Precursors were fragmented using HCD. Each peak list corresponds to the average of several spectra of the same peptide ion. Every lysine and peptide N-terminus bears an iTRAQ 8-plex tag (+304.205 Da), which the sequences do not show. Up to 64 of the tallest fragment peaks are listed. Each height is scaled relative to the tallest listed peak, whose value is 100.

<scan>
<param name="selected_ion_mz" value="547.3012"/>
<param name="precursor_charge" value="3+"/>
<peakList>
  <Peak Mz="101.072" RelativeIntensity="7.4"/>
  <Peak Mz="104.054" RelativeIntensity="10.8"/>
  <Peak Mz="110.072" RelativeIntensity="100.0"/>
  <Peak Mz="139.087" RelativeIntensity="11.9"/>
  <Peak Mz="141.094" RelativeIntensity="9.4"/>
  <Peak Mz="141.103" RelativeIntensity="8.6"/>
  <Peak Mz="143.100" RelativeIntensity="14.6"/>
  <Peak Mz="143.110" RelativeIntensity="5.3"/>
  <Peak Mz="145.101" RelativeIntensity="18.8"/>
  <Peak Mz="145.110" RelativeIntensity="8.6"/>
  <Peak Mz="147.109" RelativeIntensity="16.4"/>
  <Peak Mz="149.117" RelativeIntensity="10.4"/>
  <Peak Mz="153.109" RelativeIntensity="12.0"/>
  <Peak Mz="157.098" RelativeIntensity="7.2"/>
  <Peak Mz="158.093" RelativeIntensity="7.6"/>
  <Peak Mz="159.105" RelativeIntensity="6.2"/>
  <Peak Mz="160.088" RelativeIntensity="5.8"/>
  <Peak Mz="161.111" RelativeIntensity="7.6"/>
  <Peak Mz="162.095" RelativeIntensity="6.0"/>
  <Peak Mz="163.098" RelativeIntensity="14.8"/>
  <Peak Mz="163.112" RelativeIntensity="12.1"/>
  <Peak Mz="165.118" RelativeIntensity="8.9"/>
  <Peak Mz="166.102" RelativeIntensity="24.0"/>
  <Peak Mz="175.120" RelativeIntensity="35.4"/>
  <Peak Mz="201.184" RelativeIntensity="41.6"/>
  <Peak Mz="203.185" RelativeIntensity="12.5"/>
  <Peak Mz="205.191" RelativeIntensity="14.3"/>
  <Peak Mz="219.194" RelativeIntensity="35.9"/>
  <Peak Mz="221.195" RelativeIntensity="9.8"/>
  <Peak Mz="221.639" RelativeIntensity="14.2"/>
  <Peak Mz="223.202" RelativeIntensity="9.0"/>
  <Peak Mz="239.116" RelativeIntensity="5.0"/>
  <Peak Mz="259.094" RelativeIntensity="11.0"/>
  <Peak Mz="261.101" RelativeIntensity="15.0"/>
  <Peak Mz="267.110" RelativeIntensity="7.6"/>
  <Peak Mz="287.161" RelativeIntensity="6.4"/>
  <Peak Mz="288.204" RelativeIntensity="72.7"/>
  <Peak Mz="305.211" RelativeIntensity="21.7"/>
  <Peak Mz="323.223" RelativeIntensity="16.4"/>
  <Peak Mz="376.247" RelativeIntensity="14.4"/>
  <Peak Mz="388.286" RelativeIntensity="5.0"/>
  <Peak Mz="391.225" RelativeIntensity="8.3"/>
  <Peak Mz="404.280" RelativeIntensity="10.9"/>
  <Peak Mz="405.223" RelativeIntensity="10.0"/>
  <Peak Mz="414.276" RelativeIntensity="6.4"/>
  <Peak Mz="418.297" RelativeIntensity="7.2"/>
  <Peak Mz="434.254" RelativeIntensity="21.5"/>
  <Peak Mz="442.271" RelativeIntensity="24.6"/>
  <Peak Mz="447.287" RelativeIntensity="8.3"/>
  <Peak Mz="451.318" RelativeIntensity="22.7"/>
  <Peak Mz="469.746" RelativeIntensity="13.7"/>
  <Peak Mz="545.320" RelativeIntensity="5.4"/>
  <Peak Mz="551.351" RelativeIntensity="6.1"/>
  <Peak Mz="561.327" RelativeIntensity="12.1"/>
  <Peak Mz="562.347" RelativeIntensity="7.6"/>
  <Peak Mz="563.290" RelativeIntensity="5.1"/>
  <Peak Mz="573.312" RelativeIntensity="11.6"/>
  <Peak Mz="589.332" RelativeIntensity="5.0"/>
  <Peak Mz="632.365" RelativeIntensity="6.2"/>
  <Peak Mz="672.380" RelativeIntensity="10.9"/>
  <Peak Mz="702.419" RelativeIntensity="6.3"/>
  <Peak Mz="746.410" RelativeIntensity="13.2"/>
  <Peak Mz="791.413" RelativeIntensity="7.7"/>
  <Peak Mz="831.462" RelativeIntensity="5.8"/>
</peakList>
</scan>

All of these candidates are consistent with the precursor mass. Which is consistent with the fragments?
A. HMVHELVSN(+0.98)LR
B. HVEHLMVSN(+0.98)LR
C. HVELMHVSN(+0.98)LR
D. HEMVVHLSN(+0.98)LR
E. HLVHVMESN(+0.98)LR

A fits best.

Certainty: 99%
Fragment assignments: Imm-H (110.072); y2 (288.204); y1 (175.120); b1 (442.271); cleaved tag (305.211); b1++ (221.639); b5++ (469.746); b2 (573.312); b3 (672.380); Imm-M (104.054); b4++ (405.223); y1-NH3 (158.093); a1 (414.276); b2++ (287.161); y6 (702.419); y7 (831.462); a2 (545.320); y5 (589.332)